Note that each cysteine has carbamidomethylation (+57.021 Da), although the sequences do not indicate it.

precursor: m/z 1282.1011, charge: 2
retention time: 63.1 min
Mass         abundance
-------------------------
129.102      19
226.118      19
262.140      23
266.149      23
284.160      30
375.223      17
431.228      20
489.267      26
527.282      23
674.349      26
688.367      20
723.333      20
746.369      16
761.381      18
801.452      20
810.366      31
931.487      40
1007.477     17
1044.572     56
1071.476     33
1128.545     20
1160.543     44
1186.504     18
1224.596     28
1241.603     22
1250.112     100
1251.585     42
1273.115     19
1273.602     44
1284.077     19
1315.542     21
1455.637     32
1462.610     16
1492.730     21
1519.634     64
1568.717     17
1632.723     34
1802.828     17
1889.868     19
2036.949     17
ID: DKPSVFSGLLGFEDNFSSM[+15.9949]NLDK (prob. 0.99)
Modifications: oxidation on M19 | Chemical formula: C113H171N27O39S | Monoisotopic mass: 2562.1948 Da | Precursor mass error: -2.8 ppm | Bond coverage: 16 of 22 | From protein: Inositol polyphosphate 5-phosphatase OCRL (OCRL, Q01968) | Species: Homo sapiens | Precursor neutral mass: 2562.188 Da | Order taken from the database: P3-V5, G8-L9, N15-F16, S18-M19, D22-K23
Ions assigned: 129.102 -> y1-H2O, 226.118 -> b2-H2O, 262.140 -> y2, 266.149 -> int(PSV-H2O), 284.160 -> int(PSV), 375.223 -> y3, 431.228 -> int(PSVF), 489.267 -> y4, 527.282 -> b5, 674.349 -> b6, 723.333 -> y6, 746.369 -> y7-CH4SO, 761.381 -> b7, 810.366 -> y7, 931.487 -> b9, 1007.477 -> y9-CH4SO, 1044.572 -> b10, 1071.476 -> y9, 1128.545 -> y21-CH4SO++, 1160.543 -> y21++, 1186.504 -> y10, 1224.596 -> y22++, 1250.112 -> parent-CH4SO++, 1273.602 -> parent-NH3++, 1315.542 -> y11, 1455.637 -> y13-CH4SO, 1462.610 -> y12, 1492.730 -> b14, 1519.634 -> y13, 1568.717 -> y14-CH4SO, 1632.723 -> y14, 1802.828 -> y16, 1889.868 -> y17

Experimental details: Source species: Homo sapiens. Protease: trypsin. Peptides were fragmented with HCD.